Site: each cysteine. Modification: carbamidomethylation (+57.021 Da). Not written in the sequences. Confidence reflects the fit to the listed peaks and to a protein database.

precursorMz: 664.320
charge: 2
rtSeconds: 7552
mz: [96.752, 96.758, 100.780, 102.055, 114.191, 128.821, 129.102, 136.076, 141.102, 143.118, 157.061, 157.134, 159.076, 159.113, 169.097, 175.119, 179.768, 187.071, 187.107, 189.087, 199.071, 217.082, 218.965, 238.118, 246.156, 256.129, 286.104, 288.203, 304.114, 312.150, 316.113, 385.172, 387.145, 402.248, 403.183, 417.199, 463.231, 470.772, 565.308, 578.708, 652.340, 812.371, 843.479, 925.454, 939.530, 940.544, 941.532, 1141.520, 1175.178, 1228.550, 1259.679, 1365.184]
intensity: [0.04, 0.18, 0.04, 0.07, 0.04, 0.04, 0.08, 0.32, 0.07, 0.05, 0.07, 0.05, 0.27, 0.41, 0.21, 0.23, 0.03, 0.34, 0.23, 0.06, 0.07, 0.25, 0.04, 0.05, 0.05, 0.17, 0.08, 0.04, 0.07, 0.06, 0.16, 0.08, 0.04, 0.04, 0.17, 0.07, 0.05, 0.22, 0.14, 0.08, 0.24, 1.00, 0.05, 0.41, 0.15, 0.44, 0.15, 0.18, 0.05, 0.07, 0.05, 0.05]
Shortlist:
- VSSEICSYNLR (prob. 99%)
Mods: only the fixed ones
Monoisotopic mass: 1326.6238 Da
Explained intensity: 61%
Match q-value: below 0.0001
Neutral mass: 1326.625 Da
Order taken from the database: S3-E4
Matched peaks: 812.371 y6, 159.113 a2, 925.454 y7, 136.076 immonium Y, 217.082 int SE, 652.340 y5, 187.107 b2, 175.119 y1, 169.097 b2-H2O, 1141.520 y9, 403.183 b4, 256.129 b3-H2O, 565.308 y4, 385.172 b4-H2O, 286.104 int SSE-H2O, 304.114 int SSE, 417.199 int SSEI, 1228.550 y10, 102.055 immonium E, 199.071 int SE-H2O, 189.087 int SE-CO, 463.231 y7²⁺, 402.248 y3, 288.203 y2

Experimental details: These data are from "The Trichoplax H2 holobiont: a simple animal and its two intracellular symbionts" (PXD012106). Species: Trichoplax sp. H2. Recorded for this sample: material: whole animals. The proteins were cleaved with trypsin. The spectra come from Q Exactive, and fragmentation was by HCD.